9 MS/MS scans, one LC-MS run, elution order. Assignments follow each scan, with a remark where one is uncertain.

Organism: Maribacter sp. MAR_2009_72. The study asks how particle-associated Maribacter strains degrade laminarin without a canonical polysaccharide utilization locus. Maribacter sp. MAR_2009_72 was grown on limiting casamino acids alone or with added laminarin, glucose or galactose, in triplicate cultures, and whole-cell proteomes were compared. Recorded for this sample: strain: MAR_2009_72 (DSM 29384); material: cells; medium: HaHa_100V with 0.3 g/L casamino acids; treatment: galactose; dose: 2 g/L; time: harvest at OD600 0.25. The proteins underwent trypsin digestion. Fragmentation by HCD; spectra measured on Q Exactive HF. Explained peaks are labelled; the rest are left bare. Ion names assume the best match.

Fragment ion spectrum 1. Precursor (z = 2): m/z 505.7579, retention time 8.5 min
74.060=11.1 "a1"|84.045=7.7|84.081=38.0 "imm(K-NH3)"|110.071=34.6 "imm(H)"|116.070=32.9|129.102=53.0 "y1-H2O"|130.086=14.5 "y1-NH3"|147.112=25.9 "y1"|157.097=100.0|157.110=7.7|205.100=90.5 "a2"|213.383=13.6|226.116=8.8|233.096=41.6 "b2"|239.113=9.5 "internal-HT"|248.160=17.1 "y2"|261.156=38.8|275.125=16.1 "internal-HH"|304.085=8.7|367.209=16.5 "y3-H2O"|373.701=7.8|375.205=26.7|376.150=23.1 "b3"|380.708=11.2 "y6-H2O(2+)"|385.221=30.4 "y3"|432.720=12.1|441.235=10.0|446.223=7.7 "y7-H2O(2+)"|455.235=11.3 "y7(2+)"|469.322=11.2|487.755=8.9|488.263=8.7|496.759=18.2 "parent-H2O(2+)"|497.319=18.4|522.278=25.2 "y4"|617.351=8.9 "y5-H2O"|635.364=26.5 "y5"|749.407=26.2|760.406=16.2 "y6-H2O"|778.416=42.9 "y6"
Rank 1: TME[Methyl]IHHTK
Conf.: probable, 90%
Stretches of unproven order: none

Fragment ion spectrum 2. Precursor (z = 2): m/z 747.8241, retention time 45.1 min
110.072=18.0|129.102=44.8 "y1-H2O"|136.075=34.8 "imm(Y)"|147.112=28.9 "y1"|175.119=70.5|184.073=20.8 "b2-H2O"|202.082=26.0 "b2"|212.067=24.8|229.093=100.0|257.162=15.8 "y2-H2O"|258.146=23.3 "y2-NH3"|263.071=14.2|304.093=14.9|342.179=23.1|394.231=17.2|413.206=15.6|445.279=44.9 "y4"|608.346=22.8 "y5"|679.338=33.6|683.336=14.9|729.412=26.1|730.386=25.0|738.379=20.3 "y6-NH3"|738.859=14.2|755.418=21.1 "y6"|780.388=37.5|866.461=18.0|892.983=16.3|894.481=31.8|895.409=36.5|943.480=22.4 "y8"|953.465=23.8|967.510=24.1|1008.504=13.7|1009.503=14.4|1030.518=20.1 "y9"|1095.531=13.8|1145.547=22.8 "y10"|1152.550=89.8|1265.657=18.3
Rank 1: SNM[Oxidation]DSGMFYGIQK isolated at M+1
Conf.: confident, 99%
Stretches of unproven order: S1-N2, G6-M7, G10-Q12

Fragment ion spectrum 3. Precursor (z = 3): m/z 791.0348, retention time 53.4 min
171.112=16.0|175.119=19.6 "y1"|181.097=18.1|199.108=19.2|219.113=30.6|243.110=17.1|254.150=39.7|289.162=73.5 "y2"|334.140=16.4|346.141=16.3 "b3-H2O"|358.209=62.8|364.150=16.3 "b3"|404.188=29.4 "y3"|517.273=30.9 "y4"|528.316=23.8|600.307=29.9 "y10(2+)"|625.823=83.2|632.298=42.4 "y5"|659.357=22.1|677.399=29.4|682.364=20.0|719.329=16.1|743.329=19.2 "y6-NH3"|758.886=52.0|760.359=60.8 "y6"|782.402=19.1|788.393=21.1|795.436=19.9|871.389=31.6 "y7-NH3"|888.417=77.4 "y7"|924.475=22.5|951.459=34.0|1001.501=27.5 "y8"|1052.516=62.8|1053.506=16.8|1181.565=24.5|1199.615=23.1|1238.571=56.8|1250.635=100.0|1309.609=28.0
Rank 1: FSELNQYSSDPTLQQDIDNR isolated at M+1
Conf.: confident, 98%
Stretches of unproven order: F1-E3, L4-D10, P11-T12

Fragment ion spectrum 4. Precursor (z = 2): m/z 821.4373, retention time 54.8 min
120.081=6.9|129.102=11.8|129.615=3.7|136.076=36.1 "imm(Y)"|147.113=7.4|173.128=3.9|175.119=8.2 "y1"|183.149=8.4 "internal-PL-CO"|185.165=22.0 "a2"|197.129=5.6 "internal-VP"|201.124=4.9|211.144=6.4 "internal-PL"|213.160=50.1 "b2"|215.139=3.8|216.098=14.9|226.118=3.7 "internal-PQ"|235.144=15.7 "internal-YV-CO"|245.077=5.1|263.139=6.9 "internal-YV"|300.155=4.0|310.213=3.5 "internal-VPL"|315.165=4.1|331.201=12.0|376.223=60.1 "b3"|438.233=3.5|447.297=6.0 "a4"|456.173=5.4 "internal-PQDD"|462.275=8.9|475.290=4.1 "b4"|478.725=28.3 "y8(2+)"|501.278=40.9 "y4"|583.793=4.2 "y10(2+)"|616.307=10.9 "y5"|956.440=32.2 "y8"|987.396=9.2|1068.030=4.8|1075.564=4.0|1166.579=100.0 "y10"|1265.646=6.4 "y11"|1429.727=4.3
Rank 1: VIYVPLPQDDPTQR isolated at M+1
Conf.: confident, 99%
Stretches of unproven order: V1-I2, P5-L6, P7-D9, P11-Q13

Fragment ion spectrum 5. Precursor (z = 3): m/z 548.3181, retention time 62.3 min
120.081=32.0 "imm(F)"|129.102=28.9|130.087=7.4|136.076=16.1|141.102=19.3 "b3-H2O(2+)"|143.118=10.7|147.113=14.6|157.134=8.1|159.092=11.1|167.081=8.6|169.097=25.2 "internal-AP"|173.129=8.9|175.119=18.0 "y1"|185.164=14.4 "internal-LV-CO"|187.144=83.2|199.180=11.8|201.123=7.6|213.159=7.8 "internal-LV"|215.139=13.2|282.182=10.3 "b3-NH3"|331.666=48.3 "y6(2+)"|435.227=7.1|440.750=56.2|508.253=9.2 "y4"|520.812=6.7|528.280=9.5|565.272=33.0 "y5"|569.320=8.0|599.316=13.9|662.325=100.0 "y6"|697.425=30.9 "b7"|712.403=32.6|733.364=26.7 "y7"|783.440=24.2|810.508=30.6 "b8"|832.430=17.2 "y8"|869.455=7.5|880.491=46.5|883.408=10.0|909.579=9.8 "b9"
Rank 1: LKGLDGILVAPGFGER isolated at M+1
Conf.: probable, 90%
Stretches of unproven order: L1-I7, F13-E15

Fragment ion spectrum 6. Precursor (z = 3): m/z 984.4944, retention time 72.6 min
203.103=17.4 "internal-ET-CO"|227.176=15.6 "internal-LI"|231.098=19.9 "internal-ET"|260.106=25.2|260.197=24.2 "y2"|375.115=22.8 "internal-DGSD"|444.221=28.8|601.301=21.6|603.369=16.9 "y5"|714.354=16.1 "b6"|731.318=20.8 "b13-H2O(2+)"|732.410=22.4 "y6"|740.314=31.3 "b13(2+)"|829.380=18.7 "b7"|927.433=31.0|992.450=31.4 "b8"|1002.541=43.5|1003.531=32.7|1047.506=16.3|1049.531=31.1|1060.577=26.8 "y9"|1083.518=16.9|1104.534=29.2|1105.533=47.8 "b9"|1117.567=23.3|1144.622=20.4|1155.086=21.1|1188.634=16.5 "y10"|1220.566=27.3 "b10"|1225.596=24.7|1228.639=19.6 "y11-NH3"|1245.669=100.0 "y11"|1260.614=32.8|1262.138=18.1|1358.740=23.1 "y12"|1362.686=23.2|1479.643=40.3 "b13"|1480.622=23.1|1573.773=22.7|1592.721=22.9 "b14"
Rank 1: NTDNRIDYIDGSDLIGQNTIETEILK isolated at M+1
Conf.: confident, 99%
Stretches of unproven order: N1-I6, G11-D13, N18-I20, T22-I24, L25-K26

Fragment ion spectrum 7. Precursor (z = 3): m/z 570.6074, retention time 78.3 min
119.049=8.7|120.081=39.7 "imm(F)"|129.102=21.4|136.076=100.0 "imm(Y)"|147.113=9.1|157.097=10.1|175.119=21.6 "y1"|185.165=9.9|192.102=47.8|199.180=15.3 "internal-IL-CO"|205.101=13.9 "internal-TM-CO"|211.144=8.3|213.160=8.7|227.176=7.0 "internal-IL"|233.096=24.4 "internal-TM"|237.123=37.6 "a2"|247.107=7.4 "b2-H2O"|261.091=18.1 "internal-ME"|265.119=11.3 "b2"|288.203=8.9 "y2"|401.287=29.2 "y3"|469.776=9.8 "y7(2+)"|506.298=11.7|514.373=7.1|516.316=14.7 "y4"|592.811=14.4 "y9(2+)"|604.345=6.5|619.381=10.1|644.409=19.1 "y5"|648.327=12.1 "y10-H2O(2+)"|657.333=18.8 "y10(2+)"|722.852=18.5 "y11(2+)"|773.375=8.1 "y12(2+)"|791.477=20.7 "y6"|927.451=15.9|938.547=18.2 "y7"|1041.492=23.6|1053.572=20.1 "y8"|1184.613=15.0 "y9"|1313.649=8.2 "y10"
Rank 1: YTMEMDFFKDILR isolated at M+1
Conf.: confident, 99%
Stretches of unproven order: none

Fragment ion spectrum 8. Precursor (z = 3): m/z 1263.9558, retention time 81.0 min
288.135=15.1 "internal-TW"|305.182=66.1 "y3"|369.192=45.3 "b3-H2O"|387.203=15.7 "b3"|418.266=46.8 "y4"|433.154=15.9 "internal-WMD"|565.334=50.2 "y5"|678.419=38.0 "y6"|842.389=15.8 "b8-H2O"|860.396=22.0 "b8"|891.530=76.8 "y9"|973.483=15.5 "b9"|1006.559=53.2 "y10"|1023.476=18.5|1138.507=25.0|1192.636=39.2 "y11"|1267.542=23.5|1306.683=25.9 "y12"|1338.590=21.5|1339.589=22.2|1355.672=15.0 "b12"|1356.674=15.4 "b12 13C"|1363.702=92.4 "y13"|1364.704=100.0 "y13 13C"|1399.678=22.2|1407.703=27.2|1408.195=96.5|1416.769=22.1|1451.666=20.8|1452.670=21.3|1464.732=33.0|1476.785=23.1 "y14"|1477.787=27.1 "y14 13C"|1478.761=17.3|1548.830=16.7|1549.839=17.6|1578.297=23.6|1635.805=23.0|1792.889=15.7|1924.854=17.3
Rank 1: VTWMDGGLLPERPEELGDDEALGNWDGGVLFIGTK isolated at M+3
Conf.: likely, 65%
Runners-up: VTWMDGGLLPERPEELGDDEALGN[Deamidated]WDGGVLFIGTK isolated at M+2 [unlikely, 25%]
Either deamidation, or the instrument picked a heavier isotope.

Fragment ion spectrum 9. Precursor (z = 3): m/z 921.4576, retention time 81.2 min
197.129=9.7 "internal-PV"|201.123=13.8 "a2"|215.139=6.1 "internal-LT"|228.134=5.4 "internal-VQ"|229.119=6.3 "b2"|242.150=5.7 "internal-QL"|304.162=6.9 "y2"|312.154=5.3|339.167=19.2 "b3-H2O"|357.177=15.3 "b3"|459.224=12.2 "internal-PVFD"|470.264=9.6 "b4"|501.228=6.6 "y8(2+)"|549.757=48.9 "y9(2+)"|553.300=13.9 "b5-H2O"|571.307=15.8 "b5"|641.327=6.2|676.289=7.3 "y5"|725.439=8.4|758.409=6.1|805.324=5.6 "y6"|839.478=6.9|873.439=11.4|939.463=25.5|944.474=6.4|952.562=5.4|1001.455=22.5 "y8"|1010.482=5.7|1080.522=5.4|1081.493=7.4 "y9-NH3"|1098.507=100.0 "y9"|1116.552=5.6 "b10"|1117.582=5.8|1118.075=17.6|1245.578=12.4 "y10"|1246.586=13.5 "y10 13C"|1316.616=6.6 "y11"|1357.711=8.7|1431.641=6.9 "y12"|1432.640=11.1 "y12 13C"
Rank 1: EVQLTPVFDSLVDAFPPVENEEER isolated at M+3
Conf.: confident, 99%
Stretches of unproven order: E1-V2, P6-S10, L11-V12, P17-V18, N20-E22, E23-R24